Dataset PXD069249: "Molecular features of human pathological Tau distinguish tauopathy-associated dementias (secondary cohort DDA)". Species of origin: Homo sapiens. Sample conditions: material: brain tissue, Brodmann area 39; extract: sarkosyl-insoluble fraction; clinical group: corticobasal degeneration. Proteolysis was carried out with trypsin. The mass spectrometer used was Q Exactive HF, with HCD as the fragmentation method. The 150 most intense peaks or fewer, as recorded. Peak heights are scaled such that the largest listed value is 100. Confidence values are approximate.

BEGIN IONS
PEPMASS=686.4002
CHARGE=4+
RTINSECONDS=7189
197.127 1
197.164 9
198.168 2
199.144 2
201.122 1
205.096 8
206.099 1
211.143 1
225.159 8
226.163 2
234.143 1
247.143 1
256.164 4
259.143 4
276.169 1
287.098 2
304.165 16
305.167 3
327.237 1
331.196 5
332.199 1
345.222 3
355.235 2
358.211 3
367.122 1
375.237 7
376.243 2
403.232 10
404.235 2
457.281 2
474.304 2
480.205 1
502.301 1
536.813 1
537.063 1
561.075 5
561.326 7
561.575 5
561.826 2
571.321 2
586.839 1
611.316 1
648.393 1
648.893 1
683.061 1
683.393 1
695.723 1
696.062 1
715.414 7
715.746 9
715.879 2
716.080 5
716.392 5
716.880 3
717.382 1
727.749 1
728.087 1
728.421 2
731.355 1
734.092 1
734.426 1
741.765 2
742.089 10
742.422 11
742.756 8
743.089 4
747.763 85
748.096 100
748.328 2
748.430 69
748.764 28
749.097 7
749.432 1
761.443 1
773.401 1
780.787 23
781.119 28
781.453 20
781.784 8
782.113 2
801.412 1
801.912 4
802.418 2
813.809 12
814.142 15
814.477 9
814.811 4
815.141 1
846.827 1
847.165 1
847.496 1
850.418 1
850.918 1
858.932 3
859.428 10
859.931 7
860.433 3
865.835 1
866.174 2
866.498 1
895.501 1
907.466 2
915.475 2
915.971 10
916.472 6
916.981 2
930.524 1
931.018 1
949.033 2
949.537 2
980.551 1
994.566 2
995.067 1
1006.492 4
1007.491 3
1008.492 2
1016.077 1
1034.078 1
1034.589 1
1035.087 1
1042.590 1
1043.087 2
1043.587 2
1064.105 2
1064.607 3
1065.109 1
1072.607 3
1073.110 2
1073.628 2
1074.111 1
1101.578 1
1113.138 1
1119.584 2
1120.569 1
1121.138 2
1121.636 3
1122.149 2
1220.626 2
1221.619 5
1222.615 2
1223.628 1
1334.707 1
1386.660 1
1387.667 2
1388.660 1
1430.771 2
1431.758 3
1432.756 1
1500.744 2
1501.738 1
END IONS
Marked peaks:
| m/z | ion |
|---|---|
| 197.127 | VP internal |
| 199.144 | VV internal |
| 205.096 | b2 |
| 206.099 | b2 iso1 |
| 256.164 | GVV internal |
| 276.169 | a3 |
| 304.165 | b3 |
| 305.167 | b3 iso1 |
| 345.222 | y3 |
| 355.235 | GVVV internal |
| 375.237 | a4 |
| 376.243 | a4 iso1 |
| 403.232 | b4 |
| 404.235 | b4 iso1 |
| 474.304 | a5 |
| 502.301 | b5 |
| 571.321 | y5 |
| 648.393 | y12²⁺ |
| 683.061 | y20³⁺ |
| 683.393 | y20³⁺ iso1 |
| 715.414 | y21³⁺ |
| 715.746 | y21³⁺ iso1 |
| 716.080 | y21³⁺ iso2 |
| 747.763 | y22³⁺ |
| 748.096 | y22³⁺ iso1 |
| 748.430 | y22³⁺ iso2 |
| 748.764 | y22³⁺ iso3 |
| 761.443 | y14²⁺ |
| 780.787 | y23³⁺ |
| 781.119 | y23³⁺ iso1 |
| 781.453 | y23³⁺ iso2 |
| 781.784 | y23³⁺ iso3 |
| 813.809 | y24³⁺ |
| 814.142 | y24³⁺ iso1 |
| 814.477 | y24³⁺ iso2 |
| 814.811 | y24³⁺ iso3 |
| 846.827 | y25³⁺ |
| 847.165 | y25³⁺ iso1 |
| 847.496 | y25³⁺ iso2 |
| 865.835 | y26³⁺ |
| 866.174 | y26³⁺ iso1 |
| 930.524 | y18-NH3²⁺ |
| 931.018 | y18-NH3²⁺ iso1 |
| 994.566 | b11 |
| 1064.105 | y21-NH3²⁺ |
| 1064.607 | y21-NH3²⁺ iso1 |
| 1065.109 | y21-NH3²⁺ iso2 |
| 1072.607 | y21²⁺ |
| 1073.110 | y21²⁺ iso1 |
| 1121.138 | y22²⁺ |
| 1121.636 | y22²⁺ iso1 |
| 1430.771 | b15-NH3 |
Call: FGVVVPPAVAGARPELLVVGSRPELGR
Conf.: 90%
Not ruled out: none
Precursor error: +0.5 ppm
Share of listed intensity explained: 68%
Backbone bonds with an ion: 12 of 26
Order taken from the database: A8-G11, A12-R13, P14-E15, L16-R22, P23-E24, L25-R27